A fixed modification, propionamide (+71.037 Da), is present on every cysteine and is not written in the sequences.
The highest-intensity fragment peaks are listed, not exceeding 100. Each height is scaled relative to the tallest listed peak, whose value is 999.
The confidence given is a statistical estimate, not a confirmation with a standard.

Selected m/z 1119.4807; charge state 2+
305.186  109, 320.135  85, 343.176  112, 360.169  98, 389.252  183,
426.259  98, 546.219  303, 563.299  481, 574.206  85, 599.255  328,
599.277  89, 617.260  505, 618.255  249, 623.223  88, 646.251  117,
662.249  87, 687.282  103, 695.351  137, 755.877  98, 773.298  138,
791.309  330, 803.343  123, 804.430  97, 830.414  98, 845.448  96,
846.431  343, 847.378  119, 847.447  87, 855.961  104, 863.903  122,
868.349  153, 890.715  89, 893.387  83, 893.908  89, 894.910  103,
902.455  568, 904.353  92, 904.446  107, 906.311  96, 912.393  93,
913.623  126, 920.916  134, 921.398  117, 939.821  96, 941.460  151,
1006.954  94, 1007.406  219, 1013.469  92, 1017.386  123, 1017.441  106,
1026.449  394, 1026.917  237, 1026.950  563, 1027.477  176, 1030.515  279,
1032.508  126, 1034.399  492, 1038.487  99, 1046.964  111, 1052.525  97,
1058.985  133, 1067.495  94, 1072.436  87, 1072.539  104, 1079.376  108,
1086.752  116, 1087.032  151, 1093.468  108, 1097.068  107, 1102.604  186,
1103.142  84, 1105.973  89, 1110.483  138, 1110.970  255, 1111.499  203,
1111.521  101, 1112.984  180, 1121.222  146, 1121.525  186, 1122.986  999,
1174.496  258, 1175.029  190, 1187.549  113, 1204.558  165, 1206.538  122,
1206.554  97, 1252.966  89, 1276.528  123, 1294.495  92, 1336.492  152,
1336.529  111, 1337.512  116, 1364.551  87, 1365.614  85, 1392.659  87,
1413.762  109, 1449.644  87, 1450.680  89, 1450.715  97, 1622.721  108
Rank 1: ADPDFACGWCQGPGQCTLR, near certain
Molecular formula: C94H140N28O30S3
Calculated monoisotopic mass: 2236.9452 Da
Precursor error: +0.7 ppm
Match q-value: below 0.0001
From protein: Plexin-A4 (PLXNA4, Q9HCM2)
Residues: 817-835
Organism: Homo sapiens
Neutral mass: 2236.947 Da
Order not fixed by the main ion series: A1-D2, P3-F5, G8-W9, G12-Q15, T17-R19
Peak annotations: 902.46 (y8), 1026.95 (y17++ 13C), 617.26 (b6), 1034.40 (b9), 563.30 (y4), 1026.45 (y17++), 791.31 (b7), 599.26 (b6-H2O), 546.22 (b5), 1030.52 (y9), 1110.97 (precursor-NH3++), 389.25 (y3), 1204.56 (y10), 773.30 (b7-H2O), 1110.48 (precursor-H2O++), 1187.55 (y10-NH3), 1017.44 (y17-H2O++)

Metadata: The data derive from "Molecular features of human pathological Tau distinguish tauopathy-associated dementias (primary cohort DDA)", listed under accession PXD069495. This one is from Homo sapiens. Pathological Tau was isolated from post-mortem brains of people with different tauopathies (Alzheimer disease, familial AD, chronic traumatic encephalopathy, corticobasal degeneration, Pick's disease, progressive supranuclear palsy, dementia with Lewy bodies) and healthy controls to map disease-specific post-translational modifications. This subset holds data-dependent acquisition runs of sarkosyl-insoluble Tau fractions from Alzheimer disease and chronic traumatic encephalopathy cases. Experimental condition: material: cerebral cortex; clinical group: chronic traumatic encephalopathy; extract: sarkosyl-insoluble fraction. Enzymatic digestion was performed using trypsin. Spectra were acquired on timsTOF Pro.